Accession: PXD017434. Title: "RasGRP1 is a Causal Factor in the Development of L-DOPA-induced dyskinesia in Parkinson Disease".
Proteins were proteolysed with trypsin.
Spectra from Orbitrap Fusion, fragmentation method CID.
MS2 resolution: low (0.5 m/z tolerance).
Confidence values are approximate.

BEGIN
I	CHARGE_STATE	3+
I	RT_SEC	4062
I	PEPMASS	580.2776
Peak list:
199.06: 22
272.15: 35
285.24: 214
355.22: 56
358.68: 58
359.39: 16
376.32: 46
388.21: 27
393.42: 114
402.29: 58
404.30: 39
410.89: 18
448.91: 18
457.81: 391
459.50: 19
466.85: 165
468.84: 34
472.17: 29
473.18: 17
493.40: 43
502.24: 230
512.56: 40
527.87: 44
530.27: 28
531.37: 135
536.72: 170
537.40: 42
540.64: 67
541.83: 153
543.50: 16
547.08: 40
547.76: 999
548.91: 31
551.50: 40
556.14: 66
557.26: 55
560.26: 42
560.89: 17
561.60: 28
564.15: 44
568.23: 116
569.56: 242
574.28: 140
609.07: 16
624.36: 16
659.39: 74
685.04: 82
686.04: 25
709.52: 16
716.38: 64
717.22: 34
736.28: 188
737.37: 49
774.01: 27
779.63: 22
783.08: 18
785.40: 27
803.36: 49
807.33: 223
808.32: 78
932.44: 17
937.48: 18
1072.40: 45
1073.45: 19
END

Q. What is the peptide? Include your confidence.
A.
1) (+229.16)-ASAAEGSEAS(+79.97)PPSLR (high, 99%)

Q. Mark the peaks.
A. 285.24 (y5^2), 355.22 (y7-H3PO4^2), 388.21 (b2), 393.42 (b7-H2O^2), 402.29 (b7^2), 404.30 (y7^2), 457.81 (b8-H2O^2), 466.85 (b8^2), 468.84 (y8^2), 493.40 (b9-H2O^2), 502.24 (b9^2), 530.27 (b4), 536.72 (b10-H3PO4^2), 547.76 (p-H3PO4^3), 574.28 (p-H2O^3), 659.39 (b5), 716.38 (b6), 717.22 (b6 iso1), 736.28 (y6), 737.37 (y6 iso1), 785.40 (b7-H2O), 803.36 (b7), 807.33 (y7), 808.32 (y7 iso1), 932.44 (b8)

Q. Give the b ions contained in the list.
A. b2, b4, b5, b6, b7, b8 and b9.

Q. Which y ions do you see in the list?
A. y5, y6, y7 and y8.

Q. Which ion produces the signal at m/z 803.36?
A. The peak at m/z 803.36 comes from b7, that is, the first 7 residues (ASAAEGS), charge 1+.

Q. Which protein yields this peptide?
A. Kelch repeat and BTB domain-containing protein 11 (Kbtbd11, Q8BNW9), residues 61 to 75.